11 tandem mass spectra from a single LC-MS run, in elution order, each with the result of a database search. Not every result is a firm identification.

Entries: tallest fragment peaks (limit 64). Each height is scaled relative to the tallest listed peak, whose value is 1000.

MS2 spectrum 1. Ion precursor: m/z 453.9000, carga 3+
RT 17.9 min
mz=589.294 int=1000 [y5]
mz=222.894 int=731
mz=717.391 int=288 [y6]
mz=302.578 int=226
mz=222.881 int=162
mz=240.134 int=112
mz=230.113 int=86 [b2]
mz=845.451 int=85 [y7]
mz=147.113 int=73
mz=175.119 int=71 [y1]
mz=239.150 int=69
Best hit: TQGEVQKPSTER 90%

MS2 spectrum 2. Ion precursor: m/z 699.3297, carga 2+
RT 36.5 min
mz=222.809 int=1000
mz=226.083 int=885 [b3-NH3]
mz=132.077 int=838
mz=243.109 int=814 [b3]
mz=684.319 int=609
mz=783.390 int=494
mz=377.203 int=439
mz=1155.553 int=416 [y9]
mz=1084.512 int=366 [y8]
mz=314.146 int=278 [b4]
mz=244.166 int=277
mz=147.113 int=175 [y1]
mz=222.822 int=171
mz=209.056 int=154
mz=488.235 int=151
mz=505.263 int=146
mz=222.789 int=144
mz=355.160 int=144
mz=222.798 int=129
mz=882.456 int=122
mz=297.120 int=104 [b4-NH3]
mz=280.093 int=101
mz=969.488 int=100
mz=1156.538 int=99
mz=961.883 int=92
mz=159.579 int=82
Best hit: NAGATYQWLMDK 90%

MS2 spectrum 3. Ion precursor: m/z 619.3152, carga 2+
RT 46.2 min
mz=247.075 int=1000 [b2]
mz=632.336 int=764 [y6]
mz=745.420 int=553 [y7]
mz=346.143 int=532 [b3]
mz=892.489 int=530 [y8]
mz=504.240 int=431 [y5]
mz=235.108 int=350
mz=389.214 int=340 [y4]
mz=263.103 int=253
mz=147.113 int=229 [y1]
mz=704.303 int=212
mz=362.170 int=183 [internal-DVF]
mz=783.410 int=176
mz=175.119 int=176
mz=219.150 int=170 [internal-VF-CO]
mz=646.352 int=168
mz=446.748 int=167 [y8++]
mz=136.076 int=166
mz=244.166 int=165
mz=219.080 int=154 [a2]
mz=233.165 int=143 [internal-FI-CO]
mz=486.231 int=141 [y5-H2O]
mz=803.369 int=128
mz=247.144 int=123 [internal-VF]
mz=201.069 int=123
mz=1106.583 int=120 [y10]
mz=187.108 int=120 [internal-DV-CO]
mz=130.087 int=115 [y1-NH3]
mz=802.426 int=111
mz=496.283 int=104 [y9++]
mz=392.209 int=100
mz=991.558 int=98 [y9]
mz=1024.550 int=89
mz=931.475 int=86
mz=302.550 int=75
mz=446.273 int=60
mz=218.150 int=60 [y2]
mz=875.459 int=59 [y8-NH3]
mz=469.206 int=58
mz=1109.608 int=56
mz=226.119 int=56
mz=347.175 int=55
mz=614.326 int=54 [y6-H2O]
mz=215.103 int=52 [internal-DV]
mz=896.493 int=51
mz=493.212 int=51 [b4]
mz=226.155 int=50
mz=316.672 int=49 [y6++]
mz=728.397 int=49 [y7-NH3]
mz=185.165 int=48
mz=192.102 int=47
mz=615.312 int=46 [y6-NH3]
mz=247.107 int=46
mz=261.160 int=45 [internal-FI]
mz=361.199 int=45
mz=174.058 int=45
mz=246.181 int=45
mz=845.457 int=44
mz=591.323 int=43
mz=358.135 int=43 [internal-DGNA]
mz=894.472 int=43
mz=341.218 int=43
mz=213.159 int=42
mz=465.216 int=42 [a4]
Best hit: MDVFIKDGNAK 99%

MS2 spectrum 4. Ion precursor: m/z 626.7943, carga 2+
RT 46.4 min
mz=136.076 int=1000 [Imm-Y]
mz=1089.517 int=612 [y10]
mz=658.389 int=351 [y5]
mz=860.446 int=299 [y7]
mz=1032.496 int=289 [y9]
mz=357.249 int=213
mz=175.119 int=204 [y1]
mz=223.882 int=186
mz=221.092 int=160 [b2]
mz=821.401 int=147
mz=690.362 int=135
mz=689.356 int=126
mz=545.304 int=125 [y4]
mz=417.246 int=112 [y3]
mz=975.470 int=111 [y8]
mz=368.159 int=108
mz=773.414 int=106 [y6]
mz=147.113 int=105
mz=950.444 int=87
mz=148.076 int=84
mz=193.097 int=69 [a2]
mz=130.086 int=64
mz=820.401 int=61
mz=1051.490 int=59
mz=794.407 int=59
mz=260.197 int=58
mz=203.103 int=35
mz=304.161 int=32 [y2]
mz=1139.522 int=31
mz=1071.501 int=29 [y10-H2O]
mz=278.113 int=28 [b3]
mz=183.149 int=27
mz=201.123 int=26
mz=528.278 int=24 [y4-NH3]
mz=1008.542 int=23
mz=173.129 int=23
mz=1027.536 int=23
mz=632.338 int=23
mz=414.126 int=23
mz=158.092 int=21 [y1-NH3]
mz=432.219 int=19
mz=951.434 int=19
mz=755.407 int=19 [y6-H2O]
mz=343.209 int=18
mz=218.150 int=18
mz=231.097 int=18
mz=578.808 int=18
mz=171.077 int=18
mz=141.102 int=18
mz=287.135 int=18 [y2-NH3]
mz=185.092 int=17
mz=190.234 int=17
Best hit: YGGDSDLQLER 99%

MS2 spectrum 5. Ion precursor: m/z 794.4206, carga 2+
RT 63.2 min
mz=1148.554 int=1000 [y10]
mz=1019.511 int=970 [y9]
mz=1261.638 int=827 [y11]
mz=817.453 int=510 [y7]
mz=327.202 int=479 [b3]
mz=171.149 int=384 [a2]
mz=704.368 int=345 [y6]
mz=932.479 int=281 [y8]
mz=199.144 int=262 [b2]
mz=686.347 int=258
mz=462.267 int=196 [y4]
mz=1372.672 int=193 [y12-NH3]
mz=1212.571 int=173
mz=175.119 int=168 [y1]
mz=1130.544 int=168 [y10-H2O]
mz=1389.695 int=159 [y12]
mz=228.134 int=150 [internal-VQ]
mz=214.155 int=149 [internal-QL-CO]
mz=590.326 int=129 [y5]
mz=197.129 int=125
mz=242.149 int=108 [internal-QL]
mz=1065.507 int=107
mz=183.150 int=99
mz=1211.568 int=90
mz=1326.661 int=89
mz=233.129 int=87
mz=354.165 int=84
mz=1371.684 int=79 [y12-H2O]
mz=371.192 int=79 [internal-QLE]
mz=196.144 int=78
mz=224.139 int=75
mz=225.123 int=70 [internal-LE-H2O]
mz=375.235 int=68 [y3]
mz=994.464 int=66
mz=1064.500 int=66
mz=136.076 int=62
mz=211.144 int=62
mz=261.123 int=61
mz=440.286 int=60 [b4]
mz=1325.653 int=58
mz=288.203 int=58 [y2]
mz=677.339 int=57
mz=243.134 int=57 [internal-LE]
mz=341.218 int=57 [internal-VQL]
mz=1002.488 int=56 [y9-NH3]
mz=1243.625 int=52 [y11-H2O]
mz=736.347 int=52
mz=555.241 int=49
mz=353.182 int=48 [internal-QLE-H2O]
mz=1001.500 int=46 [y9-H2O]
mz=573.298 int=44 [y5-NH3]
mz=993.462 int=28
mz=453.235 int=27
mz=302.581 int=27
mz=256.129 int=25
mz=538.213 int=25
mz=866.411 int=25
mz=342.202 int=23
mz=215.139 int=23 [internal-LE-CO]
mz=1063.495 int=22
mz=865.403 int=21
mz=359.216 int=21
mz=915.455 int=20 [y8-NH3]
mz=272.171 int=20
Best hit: VVQLESDLNQSSLR 99%

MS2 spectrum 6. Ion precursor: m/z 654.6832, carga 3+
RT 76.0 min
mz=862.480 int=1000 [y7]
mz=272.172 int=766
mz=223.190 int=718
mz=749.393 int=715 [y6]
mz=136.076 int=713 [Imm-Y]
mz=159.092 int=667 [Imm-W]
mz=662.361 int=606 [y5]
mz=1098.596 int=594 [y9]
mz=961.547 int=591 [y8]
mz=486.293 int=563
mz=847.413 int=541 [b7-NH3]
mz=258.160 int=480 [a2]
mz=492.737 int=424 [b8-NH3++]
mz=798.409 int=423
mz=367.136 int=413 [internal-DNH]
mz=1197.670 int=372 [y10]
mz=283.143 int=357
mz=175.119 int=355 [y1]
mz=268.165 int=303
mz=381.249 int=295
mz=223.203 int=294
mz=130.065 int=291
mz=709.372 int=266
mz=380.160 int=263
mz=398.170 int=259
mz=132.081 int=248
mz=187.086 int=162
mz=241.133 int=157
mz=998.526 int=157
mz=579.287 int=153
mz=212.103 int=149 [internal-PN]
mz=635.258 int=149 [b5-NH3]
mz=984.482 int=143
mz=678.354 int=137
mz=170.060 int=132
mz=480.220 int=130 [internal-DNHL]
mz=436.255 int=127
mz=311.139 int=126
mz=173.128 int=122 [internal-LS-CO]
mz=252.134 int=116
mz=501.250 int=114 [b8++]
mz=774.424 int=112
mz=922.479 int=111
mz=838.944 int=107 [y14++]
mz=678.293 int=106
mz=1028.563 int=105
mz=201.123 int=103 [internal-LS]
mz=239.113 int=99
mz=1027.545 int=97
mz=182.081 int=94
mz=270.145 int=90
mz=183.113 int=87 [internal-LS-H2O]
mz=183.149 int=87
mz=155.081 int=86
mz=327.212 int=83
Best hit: WVDNHLVHVLSPNIYR 99%

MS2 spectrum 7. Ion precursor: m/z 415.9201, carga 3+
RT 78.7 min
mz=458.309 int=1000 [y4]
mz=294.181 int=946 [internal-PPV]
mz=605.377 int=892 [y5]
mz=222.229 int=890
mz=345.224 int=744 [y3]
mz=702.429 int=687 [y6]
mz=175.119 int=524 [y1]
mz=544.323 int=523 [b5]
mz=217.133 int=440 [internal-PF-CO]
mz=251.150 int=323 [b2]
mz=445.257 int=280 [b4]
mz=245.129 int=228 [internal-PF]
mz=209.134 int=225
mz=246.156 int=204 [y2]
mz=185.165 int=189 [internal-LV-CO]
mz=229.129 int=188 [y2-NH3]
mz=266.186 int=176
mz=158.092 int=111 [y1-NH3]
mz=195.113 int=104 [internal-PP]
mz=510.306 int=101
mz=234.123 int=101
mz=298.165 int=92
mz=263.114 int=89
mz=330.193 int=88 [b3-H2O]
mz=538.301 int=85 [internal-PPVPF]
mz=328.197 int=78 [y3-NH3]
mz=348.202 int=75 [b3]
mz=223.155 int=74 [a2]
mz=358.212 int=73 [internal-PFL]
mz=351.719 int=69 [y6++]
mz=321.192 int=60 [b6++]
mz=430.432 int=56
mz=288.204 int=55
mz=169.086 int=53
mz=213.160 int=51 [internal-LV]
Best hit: LHPPVPFLVAR 99%

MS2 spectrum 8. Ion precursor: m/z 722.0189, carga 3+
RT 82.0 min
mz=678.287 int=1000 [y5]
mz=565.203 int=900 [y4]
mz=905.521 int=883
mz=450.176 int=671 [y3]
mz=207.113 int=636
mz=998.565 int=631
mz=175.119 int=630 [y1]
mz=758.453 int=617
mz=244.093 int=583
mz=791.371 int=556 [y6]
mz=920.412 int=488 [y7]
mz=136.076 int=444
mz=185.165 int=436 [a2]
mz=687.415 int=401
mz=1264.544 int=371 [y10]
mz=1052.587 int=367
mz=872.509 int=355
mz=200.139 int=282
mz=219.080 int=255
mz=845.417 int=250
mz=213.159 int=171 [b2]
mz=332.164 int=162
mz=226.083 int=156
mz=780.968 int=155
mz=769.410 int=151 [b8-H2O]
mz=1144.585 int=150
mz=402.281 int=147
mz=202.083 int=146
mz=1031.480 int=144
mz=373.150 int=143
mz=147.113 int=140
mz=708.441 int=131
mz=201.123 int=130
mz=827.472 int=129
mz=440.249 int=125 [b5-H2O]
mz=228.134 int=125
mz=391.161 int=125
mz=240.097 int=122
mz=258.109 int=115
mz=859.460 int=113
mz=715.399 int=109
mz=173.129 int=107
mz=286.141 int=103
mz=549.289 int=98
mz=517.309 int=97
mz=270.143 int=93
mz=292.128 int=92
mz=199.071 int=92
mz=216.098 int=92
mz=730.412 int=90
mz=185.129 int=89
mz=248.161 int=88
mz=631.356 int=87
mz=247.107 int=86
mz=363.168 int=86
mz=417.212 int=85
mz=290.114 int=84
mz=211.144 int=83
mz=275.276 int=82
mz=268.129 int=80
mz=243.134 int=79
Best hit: IVTGSLESLSEQELIDC(cam)DR 90%

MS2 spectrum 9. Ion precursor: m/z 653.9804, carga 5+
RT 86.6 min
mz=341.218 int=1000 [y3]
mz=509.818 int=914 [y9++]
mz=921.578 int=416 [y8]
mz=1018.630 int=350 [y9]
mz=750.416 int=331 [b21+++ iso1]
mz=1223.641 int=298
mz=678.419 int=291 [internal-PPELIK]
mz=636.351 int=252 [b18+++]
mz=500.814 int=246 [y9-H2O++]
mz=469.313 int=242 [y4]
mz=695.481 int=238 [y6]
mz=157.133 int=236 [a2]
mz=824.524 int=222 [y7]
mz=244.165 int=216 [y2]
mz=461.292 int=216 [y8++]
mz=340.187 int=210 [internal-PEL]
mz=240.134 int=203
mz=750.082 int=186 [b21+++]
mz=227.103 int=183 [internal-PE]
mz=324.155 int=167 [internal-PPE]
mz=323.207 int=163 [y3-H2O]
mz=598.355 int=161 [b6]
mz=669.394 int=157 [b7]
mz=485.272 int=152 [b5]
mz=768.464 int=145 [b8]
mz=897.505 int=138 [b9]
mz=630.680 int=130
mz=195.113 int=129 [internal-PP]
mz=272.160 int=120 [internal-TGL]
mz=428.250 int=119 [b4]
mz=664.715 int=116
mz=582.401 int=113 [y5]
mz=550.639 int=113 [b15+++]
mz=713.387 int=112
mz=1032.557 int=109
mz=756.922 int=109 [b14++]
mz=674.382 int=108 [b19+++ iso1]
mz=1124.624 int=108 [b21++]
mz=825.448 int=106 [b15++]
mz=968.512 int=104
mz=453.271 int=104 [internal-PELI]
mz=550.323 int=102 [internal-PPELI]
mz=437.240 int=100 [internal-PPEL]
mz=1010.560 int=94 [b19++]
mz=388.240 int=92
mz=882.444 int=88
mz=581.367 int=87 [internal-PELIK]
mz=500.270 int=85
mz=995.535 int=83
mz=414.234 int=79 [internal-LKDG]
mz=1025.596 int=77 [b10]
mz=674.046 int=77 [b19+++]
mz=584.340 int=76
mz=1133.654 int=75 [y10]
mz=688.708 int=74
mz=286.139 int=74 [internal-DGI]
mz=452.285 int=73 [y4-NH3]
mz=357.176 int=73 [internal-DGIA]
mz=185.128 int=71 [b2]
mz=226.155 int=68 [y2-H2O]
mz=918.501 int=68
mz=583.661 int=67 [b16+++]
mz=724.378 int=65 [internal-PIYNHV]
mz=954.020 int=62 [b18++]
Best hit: ALKDGIAVEKPIYNHVTGLLDPPELIKPPK 90%

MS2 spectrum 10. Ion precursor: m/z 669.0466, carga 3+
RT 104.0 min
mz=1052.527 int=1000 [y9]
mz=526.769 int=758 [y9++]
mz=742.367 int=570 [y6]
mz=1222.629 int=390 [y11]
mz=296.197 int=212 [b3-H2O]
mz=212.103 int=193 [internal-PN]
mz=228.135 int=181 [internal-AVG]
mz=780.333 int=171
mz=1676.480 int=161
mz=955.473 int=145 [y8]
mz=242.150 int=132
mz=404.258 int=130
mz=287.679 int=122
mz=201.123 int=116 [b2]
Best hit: ISLLSVAVGLPNVGPHFER 90%

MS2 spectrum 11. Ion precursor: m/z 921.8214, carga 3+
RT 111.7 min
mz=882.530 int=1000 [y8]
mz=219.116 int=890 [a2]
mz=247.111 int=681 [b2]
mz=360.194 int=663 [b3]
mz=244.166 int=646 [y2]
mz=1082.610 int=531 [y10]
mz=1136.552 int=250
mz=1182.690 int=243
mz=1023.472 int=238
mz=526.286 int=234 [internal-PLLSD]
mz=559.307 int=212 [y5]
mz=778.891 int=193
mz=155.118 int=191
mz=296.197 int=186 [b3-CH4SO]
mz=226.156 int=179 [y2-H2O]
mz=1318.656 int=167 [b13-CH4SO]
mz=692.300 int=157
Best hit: M(ox)VLAASGVEHEELLSVAEPLLSDLPK 60%

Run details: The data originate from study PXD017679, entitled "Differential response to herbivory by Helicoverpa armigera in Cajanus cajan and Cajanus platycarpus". In terms of species, the sample is from Cajanus cajan. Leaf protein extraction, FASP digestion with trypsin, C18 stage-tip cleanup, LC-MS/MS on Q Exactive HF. The sample: material: leaf. Protease used: trypsin. Instrument | Q Exactive HF.